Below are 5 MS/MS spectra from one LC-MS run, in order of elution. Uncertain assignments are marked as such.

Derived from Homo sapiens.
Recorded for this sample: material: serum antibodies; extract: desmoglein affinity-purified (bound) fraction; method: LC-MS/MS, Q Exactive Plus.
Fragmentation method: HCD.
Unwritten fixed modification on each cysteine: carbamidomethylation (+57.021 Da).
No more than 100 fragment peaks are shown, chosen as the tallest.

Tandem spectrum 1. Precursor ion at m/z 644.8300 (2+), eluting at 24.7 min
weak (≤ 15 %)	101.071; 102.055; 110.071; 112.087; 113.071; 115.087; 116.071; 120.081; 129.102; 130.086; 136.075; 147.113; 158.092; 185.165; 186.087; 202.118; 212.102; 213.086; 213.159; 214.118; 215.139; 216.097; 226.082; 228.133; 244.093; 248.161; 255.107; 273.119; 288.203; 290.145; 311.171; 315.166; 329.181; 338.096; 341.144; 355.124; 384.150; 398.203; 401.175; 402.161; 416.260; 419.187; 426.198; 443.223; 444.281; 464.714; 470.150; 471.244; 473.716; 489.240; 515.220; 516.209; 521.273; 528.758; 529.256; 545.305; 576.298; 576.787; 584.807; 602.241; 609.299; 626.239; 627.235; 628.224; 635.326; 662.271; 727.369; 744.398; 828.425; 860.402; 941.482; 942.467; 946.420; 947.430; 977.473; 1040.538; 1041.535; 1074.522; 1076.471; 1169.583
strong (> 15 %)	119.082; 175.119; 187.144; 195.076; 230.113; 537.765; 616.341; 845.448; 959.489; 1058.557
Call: TQVNTQAEQLR picked at isotope +1
Probability: 90%
Runners-up: nothing close
Cleavages seen: 9 of 10
Ions assigned:
| m/z | ion |
|---|---|
| 101.07 | Q immonium |
| 102.06 | E immonium |
| 112.09 | R-NH3 immonium |
| 158.09 | y1-NH3 |
| 175.12 | y1 |
| 202.12 | a2 |
| 212.10 | b2-H2O |
| 213.09 | b2-NH3 |
| 214.12 | VN internal |
| 216.10 | NT internal |
| 228.13 | QV internal |
| 230.11 | b2 |
| 288.20 | y2 |
| 311.17 | b3-H2O |
| 315.17 | VNT internal |
| 329.18 | b3 |
| 416.26 | y3 |
| 426.20 | b4-NH3 |
| 443.22 | b4 |
| 471.24 | y8-H2O++ |
| 521.27 | y9-NH3++ |
| 545.31 | y4 |
| 584.81 | y10-H2O++ |
| 616.34 | y5 |
| 635.33 | p-H2O++ |
| 727.37 | y6-NH3 |
| 744.40 | y6 |
| 828.43 | y7-NH3 |
| 845.45 | y7 |
| 941.48 | y8-H2O |
| 942.47 | y8-NH3 |
| 959.49 | y8 |
| 1040.54 | y9-H2O |
| 1041.54 | y9-NH3 |
| 1058.56 | y9 |
| 1169.58 | y10-NH3 |

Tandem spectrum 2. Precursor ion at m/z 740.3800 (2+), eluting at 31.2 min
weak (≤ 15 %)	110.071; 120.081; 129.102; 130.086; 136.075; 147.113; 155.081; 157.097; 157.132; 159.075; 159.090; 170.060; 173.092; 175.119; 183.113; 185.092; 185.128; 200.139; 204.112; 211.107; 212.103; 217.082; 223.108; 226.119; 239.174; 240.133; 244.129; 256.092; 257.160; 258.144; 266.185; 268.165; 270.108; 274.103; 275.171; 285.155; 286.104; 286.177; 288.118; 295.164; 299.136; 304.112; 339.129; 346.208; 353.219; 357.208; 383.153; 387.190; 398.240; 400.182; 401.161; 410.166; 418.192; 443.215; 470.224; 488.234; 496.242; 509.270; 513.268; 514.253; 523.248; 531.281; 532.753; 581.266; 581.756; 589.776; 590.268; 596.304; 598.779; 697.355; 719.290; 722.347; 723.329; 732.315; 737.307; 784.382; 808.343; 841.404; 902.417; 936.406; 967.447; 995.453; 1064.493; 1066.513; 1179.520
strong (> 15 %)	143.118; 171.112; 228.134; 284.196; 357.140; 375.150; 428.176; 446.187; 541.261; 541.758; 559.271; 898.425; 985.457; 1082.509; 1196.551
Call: GIINPSGGSTSYAQK
Probability: 90%
Runners-up: nothing close
Cleavages seen: 13 of 14
Taxon: Homo sapiens
Ions assigned:
| m/z | ion |
|---|---|
| 129.10 | y1-H2O |
| 130.09 | y1-NH3 |
| 136.08 | Y immonium |
| 143.12 | a2 |
| 147.11 | y1 |
| 157.10 | PS-CO internal |
| 171.11 | b2 |
| 185.09 | PS internal |
| 200.14 | IN-CO internal |
| 212.10 | NP internal |
| 228.13 | IN internal |
| 257.16 | y2-H2O |
| 258.14 | y2-NH3 |
| 266.19 | b3-H2O |
| 275.17 | y2 |
| 284.20 | b3 |
| 299.14 | NPS internal |
| 346.21 | y3 |
| 398.24 | b4 |
| 509.27 | y4 |
| 532.75 | y11-H2O++ |
| 541.76 | y11++ |
| 589.78 | y12-H2O++ |
| 590.27 | y12-NH3++ |
| 596.30 | y5 |
| 598.78 | y12++ |
| 697.36 | y6 |
| 784.38 | y7 |
| 841.40 | y8 |
| 898.43 | y9 |
| 967.45 | y10-H2O |
| 985.46 | y10 |
| 1064.49 | y11-H2O |
| 1082.51 | y11 |
| 1179.52 | y12-NH3 |
| 1196.55 | y12 |

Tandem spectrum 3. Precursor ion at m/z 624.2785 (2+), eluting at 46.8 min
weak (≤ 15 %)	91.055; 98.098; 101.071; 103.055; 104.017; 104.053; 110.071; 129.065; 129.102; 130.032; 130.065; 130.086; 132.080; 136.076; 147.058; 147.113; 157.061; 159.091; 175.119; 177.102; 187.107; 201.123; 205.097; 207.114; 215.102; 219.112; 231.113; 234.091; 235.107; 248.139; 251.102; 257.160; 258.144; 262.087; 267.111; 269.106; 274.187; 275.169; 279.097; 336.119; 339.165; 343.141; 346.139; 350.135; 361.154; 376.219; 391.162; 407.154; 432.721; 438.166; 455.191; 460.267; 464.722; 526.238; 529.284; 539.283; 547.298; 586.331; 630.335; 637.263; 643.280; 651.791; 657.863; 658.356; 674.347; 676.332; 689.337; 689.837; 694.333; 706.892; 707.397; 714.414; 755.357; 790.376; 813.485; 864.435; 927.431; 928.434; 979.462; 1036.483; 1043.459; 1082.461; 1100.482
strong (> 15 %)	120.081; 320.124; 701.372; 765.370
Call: FGDYAM[Oxidation]SWVR
Probability: 99%
Runners-up: nothing close
Cleavages seen: 9 of 9
Taxon: Homo sapiens
Ions assigned:
| m/z | ion |
|---|---|
| 104.05 | M immonium |
| 120.08 | F immonium |
| 136.08 | Y immonium |
| 159.09 | W immonium |
| 175.12 | y1 |
| 177.10 | a2 |
| 205.10 | b2 |
| 207.11 | YA-CO internal |
| 235.11 | YA internal |
| 251.10 | DY-CO internal |
| 257.16 | y2-NH3 |
| 274.19 | y2 |
| 279.10 | DY internal |
| 320.12 | b3 |
| 336.12 | GDY internal |
| 350.14 | DYA internal |
| 407.15 | GDYA internal |
| 432.72 | y7-CH4SO++ |
| 460.27 | y3 |
| 464.72 | y7++ |
| 529.28 | y4-H2O |
| 547.30 | y4 |
| 630.34 | y5-CH4SO |
| 637.26 | b6-CH4SO |
| 694.33 | y5 |
| 701.37 | y6-CH4SO |
| 765.37 | y6 |
| 864.44 | y7-CH4SO |
| 928.43 | y7 |
| 979.46 | y8-CH4SO |
| 1036.48 | y9-CH4SO |
| 1043.46 | y8 |
| 1100.48 | y9 |

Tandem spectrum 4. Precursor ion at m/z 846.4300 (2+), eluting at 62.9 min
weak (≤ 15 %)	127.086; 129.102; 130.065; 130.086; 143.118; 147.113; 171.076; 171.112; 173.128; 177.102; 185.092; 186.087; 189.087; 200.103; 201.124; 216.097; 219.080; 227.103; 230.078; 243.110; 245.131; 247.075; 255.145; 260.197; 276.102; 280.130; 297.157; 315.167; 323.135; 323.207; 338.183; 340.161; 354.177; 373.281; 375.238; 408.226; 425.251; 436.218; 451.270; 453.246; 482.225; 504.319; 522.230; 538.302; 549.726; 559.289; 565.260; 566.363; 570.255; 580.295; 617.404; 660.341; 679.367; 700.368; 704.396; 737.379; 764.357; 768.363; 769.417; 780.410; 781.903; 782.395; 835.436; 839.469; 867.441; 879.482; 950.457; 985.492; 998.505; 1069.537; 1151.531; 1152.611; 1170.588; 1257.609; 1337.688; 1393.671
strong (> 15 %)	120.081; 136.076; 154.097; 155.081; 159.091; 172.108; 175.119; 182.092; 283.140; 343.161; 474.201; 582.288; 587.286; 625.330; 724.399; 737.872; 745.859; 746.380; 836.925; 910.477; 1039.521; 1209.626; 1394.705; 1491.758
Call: QAPGKGLEWVSVIYSG picked at isotope +1
Probability: 65%
Runners-up: Q[Deamidated]APGKGLEWVSVIYSG - 25%
Either deamidation, or the instrument picked a heavier isotope.
Taxon: Homo sapiens
Ions assigned for the leading candidate:
| m/z | ion |
|---|---|
| 127.09 | PG-CO internal |
| 136.08 | Y immonium |
| 143.12 | GL-CO internal |
| 155.08 | PG internal |
| 159.09 | W immonium |
| 171.11 | GL internal |
| 172.11 | a2 |
| 182.09 | b2-H2O |
| 200.10 | b2 |
| 280.13 | b3-NH3 |
| 297.16 | b3 |
| 354.18 | b4 |
| 625.33 | y6 |
| 660.34 | y12-H2O++ |
| 724.40 | y7 |
| 737.38 | y14-H2O++ |
| 737.87 | y14-NH3++ |
| 781.90 | y15++ |
| 836.93 | p-H2O++ |
| 910.48 | y8 |
| 950.46 | b9-NH3 |
| 1039.52 | y9 |
| 1152.61 | y10 |
| 1209.63 | y11 |
| 1337.69 | y12 |
| 1394.71 | y13 |
| 1491.76 | y14 |

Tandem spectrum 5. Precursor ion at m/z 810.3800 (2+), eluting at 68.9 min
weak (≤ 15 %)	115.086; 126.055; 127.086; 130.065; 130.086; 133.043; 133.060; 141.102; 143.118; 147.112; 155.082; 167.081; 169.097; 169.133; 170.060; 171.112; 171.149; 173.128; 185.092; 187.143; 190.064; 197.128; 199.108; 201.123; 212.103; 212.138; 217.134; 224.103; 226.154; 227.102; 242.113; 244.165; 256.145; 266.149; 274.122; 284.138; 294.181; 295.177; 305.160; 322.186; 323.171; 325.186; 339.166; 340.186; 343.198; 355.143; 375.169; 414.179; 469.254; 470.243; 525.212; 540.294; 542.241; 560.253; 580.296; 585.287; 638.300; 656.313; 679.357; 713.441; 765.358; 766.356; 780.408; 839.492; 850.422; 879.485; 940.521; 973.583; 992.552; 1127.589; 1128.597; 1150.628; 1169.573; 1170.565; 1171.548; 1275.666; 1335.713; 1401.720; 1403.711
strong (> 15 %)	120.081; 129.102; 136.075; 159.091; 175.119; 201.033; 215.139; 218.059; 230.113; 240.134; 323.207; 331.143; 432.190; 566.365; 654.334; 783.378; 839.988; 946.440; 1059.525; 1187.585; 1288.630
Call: GCLTQLYENAFFR picked at isotope +1
Probability: 90%
Runners-up: nothing close
Cleavages seen: 11 of 12
Taxon: Homo sapiens
Ions assigned:
| m/z | ion |
|---|---|
| 120.08 | F immonium |
| 133.04 | C(cam) immonium |
| 136.08 | Y immonium |
| 175.12 | y1 |
| 187.14 | LT-CO internal |
| 190.06 | a2 |
| 197.13 | LT-H2O internal |
| 212.10 | TQ-H2O internal |
| 215.14 | LT internal |
| 218.06 | b2 |
| 230.11 | TQ internal |
| 274.12 | CL internal |
| 305.16 | y2-NH3 |
| 322.19 | y2 |
| 325.19 | LTQ-H2O internal |
| 331.14 | b3 |
| 343.20 | LTQ internal |
| 375.17 | CLT internal |
| 414.18 | b4-H2O |
| 432.19 | b4 |
| 469.25 | y3 |
| 540.29 | y4 |
| 542.24 | b5-H2O |
| 560.25 | b5 |
| 585.29 | y9-H2O++ |
| 654.33 | y5 |
| 656.31 | b6-NH3 |
| 766.36 | y6-NH3 |
| 783.38 | y6 |
| 946.44 | y7 |
| 1059.53 | y8 |
| 1169.57 | y9-H2O |
| 1170.57 | y9-NH3 |
| 1187.59 | y9 |
| 1288.63 | y10 |
| 1401.72 | y11 |